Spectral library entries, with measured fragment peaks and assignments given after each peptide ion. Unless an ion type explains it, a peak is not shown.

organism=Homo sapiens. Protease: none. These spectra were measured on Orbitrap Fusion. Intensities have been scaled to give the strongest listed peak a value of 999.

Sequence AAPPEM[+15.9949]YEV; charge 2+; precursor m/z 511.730
84.045 135 immonium E-H2O
102.055 250 immonium E
115.087 177 a2
118.086 600 y1
136.076 371 immonium Y
143.082 161 b2
229.119 126 y2-H2O
240.135 30 b3
247.129 43 y2
324.156 159 internal PPE
374.139 75 internal PEM[+15.9949]
410.193 43 y3
440.149 30 internal EM[+15.9949]Y
466.230 29 b5
471.192 330 internal PPEM[+15.9949]
557.228 31 y4
613.266 202 b6
634.255 355 internal PPEM[+15.9949]Y
666.245 45 internal PEM[+15.9949]YE
763.297 999 internal PPEM[+15.9949]YE
776.328 294 b7
783.324 66 y6
816.377 140 y7-CH4SO
862.363 119 y7-H2O
877.375 83 a8
880.375 485 y7
905.371 999 b8
1022.450 76 p
Est. probability: 99%

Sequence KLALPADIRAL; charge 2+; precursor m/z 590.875
86.097 24 immonium L/I
284.125 17 internal PAD
359.242 13 y3
398.314 13 a4
426.310 16 b4
472.326 96 y4
709.427 18 b7
755.445 164 y7
868.529 27 y8
939.566 91 y9
1052.650 43 y10
1180.748 999 p
Est. probability: 99%

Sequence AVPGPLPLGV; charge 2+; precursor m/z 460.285
86.096 499 immonium L/I
118.086 298 y1
143.118 491 a2
155.081 192 internal PG
157.097 35 y2-H2O
171.113 251 b2
175.108 500 y2
183.149 300 internal PL-CO
211.144 155 internal PL
240.172 37 a3
252.134 229 internal PGP
268.166 47 b3
365.219 919 internal PGPL
385.245 860 y4
422.240 45 b5
462.271 191 internal PGPLP
535.325 286 b6
575.356 448 internal PGPLPL
604.384 69 a7
632.377 437 b7
745.462 345 b8
749.457 999 y8
802.486 188 b9
Est. probability: 99%

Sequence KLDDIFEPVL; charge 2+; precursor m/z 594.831
86.095 54 immonium L/I
102.055 20 immonium E
120.081 50 immonium F
132.102 104 y1
169.134 102 internal PV-CO
197.129 63 internal PV
231.171 19 y2
277.119 16 internal FE
328.224 207 y3
344.146 30 internal LDD
357.214 30 b3
431.222 21 b7++
454.230 19 b4-H2O
457.266 27 y4
472.241 45 b4
491.215 11 internal DDIF
567.315 17 b5-H2O
604.334 14 y5
704.399 25 a6
714.378 11 b6-H2O
732.392 137 b6
833.441 44 a7
843.424 46 b7-H2O
861.434 999 b7
958.488 307 b8
1029.562 122 a9
1039.545 17 b9-H2O
1057.554 683 b9
1188.653 381 p
Est. probability: 99%